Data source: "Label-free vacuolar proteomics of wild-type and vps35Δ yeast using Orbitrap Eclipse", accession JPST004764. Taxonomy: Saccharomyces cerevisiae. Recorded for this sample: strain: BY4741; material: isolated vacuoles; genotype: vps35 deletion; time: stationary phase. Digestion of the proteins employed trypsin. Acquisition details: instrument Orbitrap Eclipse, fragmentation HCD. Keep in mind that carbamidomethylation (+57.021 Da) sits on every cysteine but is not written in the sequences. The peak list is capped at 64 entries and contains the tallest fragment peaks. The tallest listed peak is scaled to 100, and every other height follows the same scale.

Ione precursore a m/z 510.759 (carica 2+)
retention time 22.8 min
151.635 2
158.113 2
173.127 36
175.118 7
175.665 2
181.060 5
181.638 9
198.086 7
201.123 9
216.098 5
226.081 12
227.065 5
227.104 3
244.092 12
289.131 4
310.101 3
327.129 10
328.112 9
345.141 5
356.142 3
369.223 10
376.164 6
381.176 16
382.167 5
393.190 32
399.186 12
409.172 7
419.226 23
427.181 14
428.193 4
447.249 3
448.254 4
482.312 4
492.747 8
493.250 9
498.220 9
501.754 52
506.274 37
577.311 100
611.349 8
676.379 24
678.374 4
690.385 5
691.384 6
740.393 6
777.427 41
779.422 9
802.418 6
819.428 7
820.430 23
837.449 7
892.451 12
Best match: QDTVAISMR (99%)
Calculated monoisotopic mass: 1019.5070 Da
Share of listed intensity explained: 67%
Backbone bonds with an ion: 7 of 8
Measured neutral mass: 1019.503 Da
Fragment assignments: 173.127 internal TV-CO; 175.118 y1; 201.123 internal TV; 216.098 a2; 226.081 b2-H2O; 227.065 b2-NH3; 244.092 b2; 289.131 y2-NH3; 327.129 b3-H2O; 328.112 b3-NH3; 345.141 b3; 376.164 y3-NH3; 393.190 y3; 427.181 b4-NH3; 498.220 b5-NH3; 501.754 precursor-H2O 2+; 506.274 y4; 577.311 y5; 676.379 y6; 777.427 y7; 892.451 y8
Probably co-isolated: LAPEEIPPR, 2+, precursor 511.29. Ions: 369.223 y3; 611.349 y5; 740.393 y6; 837.449 y7